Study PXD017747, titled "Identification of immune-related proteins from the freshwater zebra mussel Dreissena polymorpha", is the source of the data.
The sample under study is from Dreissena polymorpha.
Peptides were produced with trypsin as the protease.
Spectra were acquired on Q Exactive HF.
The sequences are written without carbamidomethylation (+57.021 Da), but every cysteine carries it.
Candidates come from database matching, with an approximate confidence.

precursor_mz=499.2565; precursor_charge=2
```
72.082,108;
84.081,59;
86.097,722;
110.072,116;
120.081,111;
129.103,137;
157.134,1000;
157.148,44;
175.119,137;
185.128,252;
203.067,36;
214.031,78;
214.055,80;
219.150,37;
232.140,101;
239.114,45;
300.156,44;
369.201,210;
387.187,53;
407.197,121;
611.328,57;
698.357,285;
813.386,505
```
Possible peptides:
* AIDSIEHGR	secure
Mods: none | Molecular formula: C41H68N14O15 | Calculated monoisotopic mass: 996.4989 Da | Precursor mass error: -0.4 ppm | Share of listed intensity explained: 84% | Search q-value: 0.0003 | Protein: VWFA domain-containing protein (DPMN_110612, A0A9D4KCQ4) | Location: 95-103 | Protein's organism: Dreissena polymorpha | Measured neutral mass: 996.498 Da | Order not fixed by the main ion series: A1-I2, I5-E6
Fragment assignments:
  175.119 y1
  232.140 y2
  369.201 y3
  611.328 y5
  698.357 y6
  813.386 y7
  407.197 y7^2
  185.128 b2
  300.156 b3
  387.187 b4
  157.134 a2
  203.067 internal DS
  86.097 imm(L/I)
  110.072 imm(H)